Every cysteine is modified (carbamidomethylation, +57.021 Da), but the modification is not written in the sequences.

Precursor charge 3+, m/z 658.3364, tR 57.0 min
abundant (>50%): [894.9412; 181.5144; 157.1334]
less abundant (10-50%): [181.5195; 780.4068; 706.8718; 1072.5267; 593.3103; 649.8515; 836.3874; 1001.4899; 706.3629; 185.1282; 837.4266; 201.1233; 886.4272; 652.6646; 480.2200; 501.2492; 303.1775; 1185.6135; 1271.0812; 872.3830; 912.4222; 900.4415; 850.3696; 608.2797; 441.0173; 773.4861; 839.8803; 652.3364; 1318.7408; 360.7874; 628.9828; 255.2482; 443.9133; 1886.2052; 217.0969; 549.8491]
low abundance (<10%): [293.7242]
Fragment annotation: 894.9412: y16++, 157.1334: a2, 780.4068: y14++, 706.8718: y13++, 1072.5267: y10, 593.3103: y11++, 649.8515: y12++, 1001.4899: y9, 706.3629: y6, 185.1282: b2, 837.4266: y15++, 886.4272: y16-NH3++, 652.6646: p-NH3+++, 501.2492: y9++, 1185.6135: y11, 900.4415: y8, 652.3364: p-H2O+++
Potential peptides:
1) ALDNFNLLATGHGFNVNR	high
Modifications: none
Molecular formula: C87H133N27O26
Monoisotopic mass: 1971.9915 Da
Error: -2.1 ppm
Explained intensity: 55%
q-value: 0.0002
From protein: Uncharacterized protein (CHLRE_12g486650v5, A0A2K3D2F4)
Protein positions: 1452-1469
Taxon: Chlamydomonas reinhardtii
Observed mass: 1971.987 Da

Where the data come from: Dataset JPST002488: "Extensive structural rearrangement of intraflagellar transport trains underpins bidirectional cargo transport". The analysed material came from Chlamydomonas reinhardtii. The sample: strain: CC-4422 (dhc1b-3, mt+); genotype: dhc1b-3 temperature-sensitive dynein-2 heavy chain mutant; material: cilia; treatment: 34 °C for 10 hours, in situ DSSO cross-linking; medium: Tris-acetate-phosphate (TAP); extract: DSSO cross-linked peptides, size exclusion chromatography fraction; fraction: SEC C4. enzyme=trypsin. Measurements were performed with Orbitrap Eclipse as the instrument.